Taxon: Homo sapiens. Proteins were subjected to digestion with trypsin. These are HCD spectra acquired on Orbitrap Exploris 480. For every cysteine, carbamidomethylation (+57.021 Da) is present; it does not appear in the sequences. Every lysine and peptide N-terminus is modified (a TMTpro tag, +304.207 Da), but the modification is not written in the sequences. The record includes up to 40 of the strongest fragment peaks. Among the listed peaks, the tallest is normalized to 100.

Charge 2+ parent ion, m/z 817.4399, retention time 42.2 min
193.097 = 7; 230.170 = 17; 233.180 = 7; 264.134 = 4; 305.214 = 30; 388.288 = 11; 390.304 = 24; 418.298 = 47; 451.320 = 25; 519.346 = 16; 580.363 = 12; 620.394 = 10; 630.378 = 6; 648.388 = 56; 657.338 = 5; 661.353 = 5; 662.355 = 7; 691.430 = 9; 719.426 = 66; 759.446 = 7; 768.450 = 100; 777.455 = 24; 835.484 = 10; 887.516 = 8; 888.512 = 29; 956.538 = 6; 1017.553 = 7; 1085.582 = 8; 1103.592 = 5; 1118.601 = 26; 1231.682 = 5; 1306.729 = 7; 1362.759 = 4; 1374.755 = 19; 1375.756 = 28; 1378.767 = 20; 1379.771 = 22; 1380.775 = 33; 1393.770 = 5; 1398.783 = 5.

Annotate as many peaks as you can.
451.320: y1+; 580.363: y2+; 418.298: b1+; 519.346: b2+; 648.388: b3+; 719.426: b4+; 887.516: b6+; 888.512: y6-H3PO4+; 1017.553: y7-H3PO4+; 1118.601: y8-H3PO4+; 630.378: b3-H2O+; 956.538: b7-H3PO4+; 1085.582: b8-H3PO4+; 390.304: a1+; 620.394: a3+; 691.430: a4+; 768.450: p-H3PO4++; 305.214: whole tag

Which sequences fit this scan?
ITEAPAS[+79.9663]EK
Probability correct: 99%

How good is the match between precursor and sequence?
Referenced to the computed m/z of 817.4383, the error is +1.9 ppm.

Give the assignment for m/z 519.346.
Ion: b2+. m/z: 519.346. Corresponds to the first 2 residues (IT), charge 1+.

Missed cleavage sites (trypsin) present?
No, none.